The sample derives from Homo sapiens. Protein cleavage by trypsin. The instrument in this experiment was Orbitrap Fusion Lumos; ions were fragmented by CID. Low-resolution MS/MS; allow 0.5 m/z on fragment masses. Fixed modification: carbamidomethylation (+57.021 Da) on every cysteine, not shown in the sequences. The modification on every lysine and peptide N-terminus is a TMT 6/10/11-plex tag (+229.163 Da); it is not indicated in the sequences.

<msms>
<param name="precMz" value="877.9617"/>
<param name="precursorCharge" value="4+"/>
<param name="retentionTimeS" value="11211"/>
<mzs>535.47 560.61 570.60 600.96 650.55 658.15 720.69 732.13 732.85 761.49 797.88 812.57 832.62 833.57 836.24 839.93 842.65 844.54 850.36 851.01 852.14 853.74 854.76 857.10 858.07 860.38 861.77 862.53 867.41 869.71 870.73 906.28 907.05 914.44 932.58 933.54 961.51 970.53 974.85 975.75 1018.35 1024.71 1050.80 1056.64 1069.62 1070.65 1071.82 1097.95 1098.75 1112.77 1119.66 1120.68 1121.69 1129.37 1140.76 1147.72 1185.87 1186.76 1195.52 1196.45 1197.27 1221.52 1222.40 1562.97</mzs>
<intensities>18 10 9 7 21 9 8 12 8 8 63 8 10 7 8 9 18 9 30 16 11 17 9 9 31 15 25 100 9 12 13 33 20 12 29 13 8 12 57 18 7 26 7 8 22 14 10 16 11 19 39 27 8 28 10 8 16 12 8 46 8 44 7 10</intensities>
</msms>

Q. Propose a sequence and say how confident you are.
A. LM(+15.99)QTLEGTPVFVHAGPFANIAHGNSSIIADR [0.99]

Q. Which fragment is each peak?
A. 535.47 y10 2+; 732.13 b11 2+ or y21 3+; 761.49 y7; 797.88 y23 3+; 832.62 b5; 850.36 y25 3+ or b13 2+; 870.73 y17 2+; 906.28 y18 2+; 914.44 b15 2+ or y9-H2O; 932.58 y9; 933.54 y9 M+1; 961.51 b6; 974.85 y19 2+; 1056.64 y30 3+; 1069.62 y10; 1070.65 y10 M+1; 1097.95 y21 2+; 1119.66 b8; 1120.68 b8 M+1; 1140.76 y11

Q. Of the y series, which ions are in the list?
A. y7, y9, y10, y11, y17, y18, y19, y21, y23 and y30.